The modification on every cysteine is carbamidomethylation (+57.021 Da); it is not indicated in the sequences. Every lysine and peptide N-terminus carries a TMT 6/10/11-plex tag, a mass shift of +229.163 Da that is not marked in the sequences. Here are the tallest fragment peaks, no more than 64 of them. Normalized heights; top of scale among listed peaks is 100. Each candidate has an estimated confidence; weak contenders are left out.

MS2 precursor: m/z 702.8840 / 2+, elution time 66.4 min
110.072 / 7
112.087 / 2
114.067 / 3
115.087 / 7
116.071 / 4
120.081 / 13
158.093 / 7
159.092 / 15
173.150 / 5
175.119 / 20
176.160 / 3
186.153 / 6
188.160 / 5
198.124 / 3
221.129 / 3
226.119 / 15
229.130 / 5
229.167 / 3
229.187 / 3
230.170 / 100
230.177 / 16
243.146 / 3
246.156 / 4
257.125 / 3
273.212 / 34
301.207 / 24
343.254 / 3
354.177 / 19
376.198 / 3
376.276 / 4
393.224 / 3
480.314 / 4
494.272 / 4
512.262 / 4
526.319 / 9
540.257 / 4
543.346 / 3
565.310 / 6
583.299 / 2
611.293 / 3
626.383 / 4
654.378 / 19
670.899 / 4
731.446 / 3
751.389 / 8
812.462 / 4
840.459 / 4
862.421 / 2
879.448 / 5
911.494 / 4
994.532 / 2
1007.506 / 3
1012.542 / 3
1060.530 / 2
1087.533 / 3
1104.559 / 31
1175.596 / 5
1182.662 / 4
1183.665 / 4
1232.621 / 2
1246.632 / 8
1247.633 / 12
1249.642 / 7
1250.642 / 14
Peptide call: APQQWATFAR [0.99]
PTMs: only the fixed ones
Elemental formula: C62[13C]4H98N17[15N]O16
Bonds covered: 9 of 9
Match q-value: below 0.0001
Stretches of unproven order: none
Matched peaks: 112.087 (imm(R-NH3)); 120.081 (imm(F)); 158.093 (y1-NH3); 159.092 (imm(W)); 175.119 (y1); 198.124 (int(PQ-CO)); 226.119 (int(PQ)); 229.130 (y2-NH3); 230.170 (whole tag); 246.156 (y2); 257.125 (int(QQ)); 273.212 (a1); 301.207 (b1); 354.177 (int(PQQ)); 376.198 (y6++); 393.224 (y3); 494.272 (y4); 526.319 (b3); 540.257 (int(PQQW)); 565.310 (y5); 611.293 (int(PQQWA)); 626.383 (a4); 654.378 (b4); 751.389 (y6); 812.462 (a5); 840.459 (b5); 862.421 (y7-NH3); 879.448 (y7); 911.494 (b6); 994.532 (b7-H2O); 1007.506 (y8); 1012.542 (b7); 1087.533 (y9-NH3); 1104.559 (y9)

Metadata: The analysed material came from Homo sapiens. Recorded for this sample: run type: fraction series; material: cells; fraction: 7. enzyme=trypsin. The instrument was Q Exactive HF, and the fragmentation method was HCD.